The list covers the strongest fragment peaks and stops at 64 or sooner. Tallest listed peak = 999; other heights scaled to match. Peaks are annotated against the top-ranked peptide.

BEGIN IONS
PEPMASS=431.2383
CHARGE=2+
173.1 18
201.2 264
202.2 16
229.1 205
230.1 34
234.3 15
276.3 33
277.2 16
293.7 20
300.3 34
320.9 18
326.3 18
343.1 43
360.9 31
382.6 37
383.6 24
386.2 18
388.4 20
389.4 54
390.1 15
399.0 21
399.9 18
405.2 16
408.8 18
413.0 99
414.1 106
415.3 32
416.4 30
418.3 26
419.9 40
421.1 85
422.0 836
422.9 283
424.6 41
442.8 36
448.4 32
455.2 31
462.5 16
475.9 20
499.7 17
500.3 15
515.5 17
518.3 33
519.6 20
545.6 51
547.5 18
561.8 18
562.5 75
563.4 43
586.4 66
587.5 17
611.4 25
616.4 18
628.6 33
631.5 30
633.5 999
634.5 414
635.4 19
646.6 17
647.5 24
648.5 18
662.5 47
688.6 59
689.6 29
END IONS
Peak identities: 633.5 (y6), 422.0 (p-18^2), 634.5 (y6 13C), 201.2 (a2), 229.1 (b2), 414.1 (b4), 562.5 (y5), 300.3 (b3), 628.6 (b6), 448.4 (y4), 415.3 (b4 13C), 611.4 (b6-17)
Candidates:
1. DIANTLSK | 90%
PTMs: none; Theoretical neutral mass: 860.4603 Da; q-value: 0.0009; Species: Selaginella moellendorffii; Neutral mass: 860.462 Da; Order not fixed by the main ion series: D1-I2, T5-L6, S7-K8

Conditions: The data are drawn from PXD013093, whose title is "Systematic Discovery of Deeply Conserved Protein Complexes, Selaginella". Taxonomy: Selaginella moellendorffii. Experimental condition: run type: fraction series; material: green tissue; extract: native protein extract, size exclusion chromatography; fraction: SEC fraction 03. Enzyme used for proteolysis: trypsin. Note that the instrument was Orbitrap Fusion Lumos. Fragment tolerance: 0.5 m/z.